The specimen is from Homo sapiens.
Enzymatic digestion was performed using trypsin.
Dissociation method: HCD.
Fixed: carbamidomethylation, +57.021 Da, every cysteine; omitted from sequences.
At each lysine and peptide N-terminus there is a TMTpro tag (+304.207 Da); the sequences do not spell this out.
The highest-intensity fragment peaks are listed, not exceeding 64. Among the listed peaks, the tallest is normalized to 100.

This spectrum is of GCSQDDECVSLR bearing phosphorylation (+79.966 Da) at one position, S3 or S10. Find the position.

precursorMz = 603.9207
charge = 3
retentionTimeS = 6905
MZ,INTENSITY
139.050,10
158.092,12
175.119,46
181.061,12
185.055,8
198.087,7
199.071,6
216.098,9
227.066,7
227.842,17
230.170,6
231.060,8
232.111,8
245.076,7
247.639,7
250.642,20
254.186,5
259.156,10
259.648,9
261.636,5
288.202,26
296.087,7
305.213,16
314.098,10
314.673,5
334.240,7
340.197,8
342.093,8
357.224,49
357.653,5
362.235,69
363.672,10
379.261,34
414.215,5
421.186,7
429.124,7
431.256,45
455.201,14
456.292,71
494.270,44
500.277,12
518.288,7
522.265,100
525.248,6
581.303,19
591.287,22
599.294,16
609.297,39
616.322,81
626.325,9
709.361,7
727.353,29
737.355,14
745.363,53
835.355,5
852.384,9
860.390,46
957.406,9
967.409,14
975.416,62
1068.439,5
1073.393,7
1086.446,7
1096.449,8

The modification resides on S10; written in full, GCSQDDECVS[+79.9663]LR. Putting the modification on S10 matches b3 at 609.297, b4 at 737.355 and b6 at 967.409; putting it on S3 does not.

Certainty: 0.99
Fragment ions:
y1-17: 158.092
y1: 175.119
internal SQ-18: 198.087
internal SQ: 216.098
internal DE-18: 227.066
internal DD: 231.060
internal DE: 245.076
y2: 288.202
cleaved tag: 305.213
a1: 334.240
y3-98: 357.224
y5(2+): 357.653
b1: 362.235
y3: 455.201
y4-98: 456.292
a2: 494.270
b2: 522.265
a3: 581.303
b3-18: 591.287
b3: 609.297
y5-98: 616.322
a4: 709.361
b4: 737.355
y6-98: 745.363
b5-17: 835.355
b5: 852.384
y7-98: 860.390
b6: 967.409
y8-98: 975.416
y8: 1073.393
b7: 1096.449